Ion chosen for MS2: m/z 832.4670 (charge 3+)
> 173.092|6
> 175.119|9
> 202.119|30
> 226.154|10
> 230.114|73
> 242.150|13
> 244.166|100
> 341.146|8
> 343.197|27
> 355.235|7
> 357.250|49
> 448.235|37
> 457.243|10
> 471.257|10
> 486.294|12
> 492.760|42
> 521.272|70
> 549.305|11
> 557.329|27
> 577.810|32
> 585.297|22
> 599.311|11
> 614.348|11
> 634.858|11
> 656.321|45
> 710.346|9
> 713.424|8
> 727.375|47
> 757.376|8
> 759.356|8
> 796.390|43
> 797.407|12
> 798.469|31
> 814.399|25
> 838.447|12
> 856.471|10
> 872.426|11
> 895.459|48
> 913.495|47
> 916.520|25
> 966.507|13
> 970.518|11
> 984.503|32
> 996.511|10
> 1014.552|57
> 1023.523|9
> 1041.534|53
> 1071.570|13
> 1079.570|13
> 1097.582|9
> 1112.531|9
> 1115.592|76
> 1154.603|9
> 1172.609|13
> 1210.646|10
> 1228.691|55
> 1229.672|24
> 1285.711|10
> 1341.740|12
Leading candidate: (cam)-TALQNAASVAGLLLTTDAAVAELPK - doubtful
Peak annotations:
> 173.092|6 <unassigned>
> 175.119|9 <unassigned>
> 202.119|30 <a2>
> 226.154|10 <y2-H2O>
> 230.114|73 <b2>
> 242.150|13 <int. LQ>
> 244.166|100 <y2>
> 341.146|8 <unassigned>
> 343.197|27 <b3>
> 355.235|7 <int. AGLL>
> 357.250|49 <y3>
> 448.235|37 <unassigned>
> 457.243|10 <unassigned>
> 471.257|10 <b4>
> 486.294|12 <y4>
> 492.760|42 <unassigned>
> 521.272|70 <unassigned>
> 549.305|11 <y11-H2O++>
> 557.329|27 <y5>
> 577.810|32 <unassigned>
> 585.297|22 <b5>
> 599.311|11 <unassigned>
> 614.348|11 <unassigned>
> 634.858|11 <unassigned>
> 656.321|45 <unassigned>
> 710.346|9 <b7-NH3>
> 713.424|8 <unassigned>
> 727.375|47 <b7>
> 757.376|8 <unassigned>
> 759.356|8 <unassigned>
> 796.390|43 <b8-H2O>
> 797.407|12 <unassigned>
> 798.469|31 <y8>
> 814.399|25 <b8>
> 838.447|12 <unassigned>
> 856.471|10 <unassigned>
> 872.426|11 <unassigned>
> 895.459|48 <b9-H2O>
> 913.495|47 <y9>
> 916.520|25 <unassigned>
> 966.507|13 <b10-H2O>
> 970.518|11 <unassigned>
> 984.503|32 <b10>
> 996.511|10 <unassigned>
> 1014.552|57 <y10>
> 1023.523|9 <b11-H2O>
> 1041.534|53 <b11>
> 1071.570|13 <unassigned>
> 1079.570|13 <unassigned>
> 1097.582|9 <y11-H2O>
> 1112.531|9 <unassigned>
> 1115.592|76 <y11>
> 1154.603|9 <b12>
> 1172.609|13 <unassigned>
> 1210.646|10 <y12-H2O>
> 1228.691|55 <y12>
> 1229.672|24 <unassigned>
> 1285.711|10 <unassigned>
> 1341.740|12 <y13>

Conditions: Source organism: Burkholderia sp. H5.7(2011). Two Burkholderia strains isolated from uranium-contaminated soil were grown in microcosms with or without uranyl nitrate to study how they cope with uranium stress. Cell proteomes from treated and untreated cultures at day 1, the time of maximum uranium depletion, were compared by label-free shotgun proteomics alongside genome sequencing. Conditions of this sample: strain: SRS-46; genome: SAMN08567954; material: cells; treatment: untreated (no uranium); dose: 0 µM uranium; time: 1 day; medium: 4 M medium with 0.04% yeast extract. The sample was digested using trypsin. Instrument used: Q Exactive.